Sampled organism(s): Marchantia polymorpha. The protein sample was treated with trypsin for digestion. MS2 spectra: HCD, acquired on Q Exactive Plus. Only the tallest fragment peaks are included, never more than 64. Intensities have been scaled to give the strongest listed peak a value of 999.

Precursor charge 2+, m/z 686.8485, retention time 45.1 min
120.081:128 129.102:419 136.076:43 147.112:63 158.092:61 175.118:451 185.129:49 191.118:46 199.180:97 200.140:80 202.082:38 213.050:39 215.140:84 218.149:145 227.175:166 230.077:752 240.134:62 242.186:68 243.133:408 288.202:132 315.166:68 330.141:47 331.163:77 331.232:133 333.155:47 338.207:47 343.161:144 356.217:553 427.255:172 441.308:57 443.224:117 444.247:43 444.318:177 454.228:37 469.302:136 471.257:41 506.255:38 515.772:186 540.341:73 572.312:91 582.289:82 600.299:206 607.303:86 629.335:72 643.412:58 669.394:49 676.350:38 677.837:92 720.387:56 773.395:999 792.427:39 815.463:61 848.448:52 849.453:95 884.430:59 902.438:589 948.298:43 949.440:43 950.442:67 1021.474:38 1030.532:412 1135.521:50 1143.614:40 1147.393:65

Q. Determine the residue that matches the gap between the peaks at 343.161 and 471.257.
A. The gap amounts to 128.096; the matching residue is lysine (K) at residue mass 128.095.

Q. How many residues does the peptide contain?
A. 11 residues.

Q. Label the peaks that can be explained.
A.
773.395: y6
230.077: b2
902.438: y7
175.118: y1
1030.532: y8
243.133: EI internal
600.299: b5
515.772: y8(2+)
343.161: b3
288.202: y2
677.837: p-H2O(2+)
572.312: y9(2+)
215.140: EI-CO internal
582.289: b5-H2O
629.335: y10(2+)
315.166: a3
242.186: IK internal
158.092: y1-NH3
884.430: y7-H2O
471.257: b4
1143.614: y9
213.050: b2-NH3
676.350: y5
202.082: a2
454.228: b4-NH3

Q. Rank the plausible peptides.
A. DNIKEPMQEIR (almost certain, 99%)

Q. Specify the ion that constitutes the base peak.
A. Peak at m/z 773.395, assigned y6: the last 6 residues (PMQEIR), charge 1+.

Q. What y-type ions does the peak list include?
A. y1, y2, y5, y6, y7, y8, y9 and y10.